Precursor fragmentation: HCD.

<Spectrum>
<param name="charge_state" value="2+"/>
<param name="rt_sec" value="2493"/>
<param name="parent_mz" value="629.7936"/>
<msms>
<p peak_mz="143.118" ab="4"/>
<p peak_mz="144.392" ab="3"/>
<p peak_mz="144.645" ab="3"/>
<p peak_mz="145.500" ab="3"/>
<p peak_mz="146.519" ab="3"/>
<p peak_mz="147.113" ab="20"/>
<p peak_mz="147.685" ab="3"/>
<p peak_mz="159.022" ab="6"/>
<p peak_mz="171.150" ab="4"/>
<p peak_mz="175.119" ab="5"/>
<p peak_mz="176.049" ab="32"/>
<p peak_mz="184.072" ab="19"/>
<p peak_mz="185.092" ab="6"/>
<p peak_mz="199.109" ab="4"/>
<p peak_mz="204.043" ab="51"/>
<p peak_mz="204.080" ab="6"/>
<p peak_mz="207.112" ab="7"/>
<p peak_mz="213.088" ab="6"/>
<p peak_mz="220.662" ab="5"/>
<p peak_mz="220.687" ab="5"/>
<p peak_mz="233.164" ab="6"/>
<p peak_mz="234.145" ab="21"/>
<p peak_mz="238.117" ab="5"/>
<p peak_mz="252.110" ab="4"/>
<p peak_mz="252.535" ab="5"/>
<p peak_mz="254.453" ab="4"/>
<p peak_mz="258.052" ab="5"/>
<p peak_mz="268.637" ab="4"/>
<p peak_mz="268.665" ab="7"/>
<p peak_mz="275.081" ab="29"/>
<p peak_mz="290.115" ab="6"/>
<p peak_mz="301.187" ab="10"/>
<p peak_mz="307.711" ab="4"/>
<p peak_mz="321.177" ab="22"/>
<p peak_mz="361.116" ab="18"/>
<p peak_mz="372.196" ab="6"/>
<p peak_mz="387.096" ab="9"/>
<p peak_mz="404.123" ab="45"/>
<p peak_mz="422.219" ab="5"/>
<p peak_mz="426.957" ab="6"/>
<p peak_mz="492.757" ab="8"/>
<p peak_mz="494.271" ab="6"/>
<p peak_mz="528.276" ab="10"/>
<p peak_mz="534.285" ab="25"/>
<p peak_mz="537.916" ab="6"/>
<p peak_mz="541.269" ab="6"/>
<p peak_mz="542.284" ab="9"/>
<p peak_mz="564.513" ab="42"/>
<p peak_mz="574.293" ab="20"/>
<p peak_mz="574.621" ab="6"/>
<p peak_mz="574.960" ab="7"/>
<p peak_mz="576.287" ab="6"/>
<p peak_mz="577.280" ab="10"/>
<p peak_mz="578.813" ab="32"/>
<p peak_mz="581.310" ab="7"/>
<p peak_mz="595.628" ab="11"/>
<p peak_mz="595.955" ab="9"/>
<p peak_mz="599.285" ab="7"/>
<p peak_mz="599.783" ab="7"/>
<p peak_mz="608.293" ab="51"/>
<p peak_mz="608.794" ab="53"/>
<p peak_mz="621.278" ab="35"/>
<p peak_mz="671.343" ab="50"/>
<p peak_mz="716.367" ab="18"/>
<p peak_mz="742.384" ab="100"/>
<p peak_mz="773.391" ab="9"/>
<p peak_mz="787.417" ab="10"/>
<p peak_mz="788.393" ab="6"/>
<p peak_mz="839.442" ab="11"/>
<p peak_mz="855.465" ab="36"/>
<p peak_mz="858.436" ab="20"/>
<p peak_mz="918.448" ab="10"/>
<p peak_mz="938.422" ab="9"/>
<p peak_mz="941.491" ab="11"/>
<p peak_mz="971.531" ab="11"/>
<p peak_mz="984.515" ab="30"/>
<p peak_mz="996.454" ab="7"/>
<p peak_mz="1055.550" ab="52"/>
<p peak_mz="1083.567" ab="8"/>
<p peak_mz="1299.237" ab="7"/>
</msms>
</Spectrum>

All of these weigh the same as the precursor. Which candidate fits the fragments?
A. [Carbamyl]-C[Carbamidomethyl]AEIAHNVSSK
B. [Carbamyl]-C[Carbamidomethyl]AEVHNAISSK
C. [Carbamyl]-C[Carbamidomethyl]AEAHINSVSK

Select A ([Carbamyl]-C[Carbamidomethyl]AEIAHNVSSK).

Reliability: 0.99
What each peak is: 147.11 -> y(1), 234.15 -> y(2), 321.18 -> y(3), 534.29 -> y(5), 671.34 -> y(6), 742.38 -> y(7), 855.47 -> y(8), 984.52 -> y(9), 492.76 -> y(9)²⁺, 1055.55 -> y(10), 528.28 -> y(10)²⁺, 204.04 -> b(1), 275.08 -> b(2), 404.12 -> b(3), 938.42 -> b(8), 176.05 -> a(1), 621.28 -> precursor-NH3²⁺, 252.11 -> int HN